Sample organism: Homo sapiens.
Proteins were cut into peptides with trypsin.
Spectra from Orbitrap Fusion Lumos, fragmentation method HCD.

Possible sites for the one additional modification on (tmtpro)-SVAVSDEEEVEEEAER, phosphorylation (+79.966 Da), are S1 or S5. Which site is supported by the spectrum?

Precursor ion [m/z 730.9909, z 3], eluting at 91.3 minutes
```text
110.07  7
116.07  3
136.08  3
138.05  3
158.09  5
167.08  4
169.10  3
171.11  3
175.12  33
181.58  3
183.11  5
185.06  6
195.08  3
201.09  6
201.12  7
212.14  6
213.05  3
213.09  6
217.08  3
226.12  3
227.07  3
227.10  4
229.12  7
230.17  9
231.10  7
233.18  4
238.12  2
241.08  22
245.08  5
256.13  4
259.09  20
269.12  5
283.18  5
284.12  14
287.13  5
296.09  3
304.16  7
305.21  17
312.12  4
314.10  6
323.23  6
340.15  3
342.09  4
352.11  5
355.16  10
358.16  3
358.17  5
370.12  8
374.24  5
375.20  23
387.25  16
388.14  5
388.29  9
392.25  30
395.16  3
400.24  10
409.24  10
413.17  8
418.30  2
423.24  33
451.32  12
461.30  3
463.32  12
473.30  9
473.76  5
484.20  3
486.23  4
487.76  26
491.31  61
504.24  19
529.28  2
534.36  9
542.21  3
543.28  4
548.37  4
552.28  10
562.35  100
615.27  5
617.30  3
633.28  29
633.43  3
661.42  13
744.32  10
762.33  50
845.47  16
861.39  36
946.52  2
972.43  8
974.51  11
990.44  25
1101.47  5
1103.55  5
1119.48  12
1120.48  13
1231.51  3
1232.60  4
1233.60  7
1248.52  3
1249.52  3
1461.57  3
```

It is S5, and not S1, that fits b1 at 392.25, b2 at 491.31 and b3 at 562.35. The residue carrying it is S5: (tmtpro)-SVAVS(ph)DEEEVEEEAER.

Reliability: 99%
Fragment ions:
158.09 → y1-NH3
171.11 → internal VA
175.12 → y1
201.09 → internal EA
201.12 → internal EV-CO
217.08 → internal DE-CO
227.07 → internal DE-H2O
229.12 → internal EV
231.10 → internal EE-CO
241.08 → internal EE-H2O
245.08 → internal DE
259.09 → internal EE
287.13 → y2-NH3
304.16 → y2
305.21 → whole tag
340.15 → internal EEV-H2O
358.16 → internal EEV
358.17 → y3-NH3
370.12 → internal EEE-H2O
375.20 → y3
388.14 → internal EEE
392.25 → b1
463.32 → a2
473.30 → b2-H2O
486.23 → y4-H2O
491.31 → b2
504.24 → y4
534.36 → a3
562.35 → b3
615.27 → y5-H2O
633.28 → y5
633.43 → a4
661.42 → b4
744.32 → y6-H2O
762.33 → y6
845.47 → b6-H3PO4
861.39 → y7
972.43 → y8-H2O
974.51 → b7-H3PO4
990.44 → y8
1101.47 → y9-H2O
1103.55 → b8-H3PO4
1119.48 → y9
1120.48 → y9 isotope
1232.60 → b9-H3PO4
1248.52 → y10
1249.52 → y10 isotope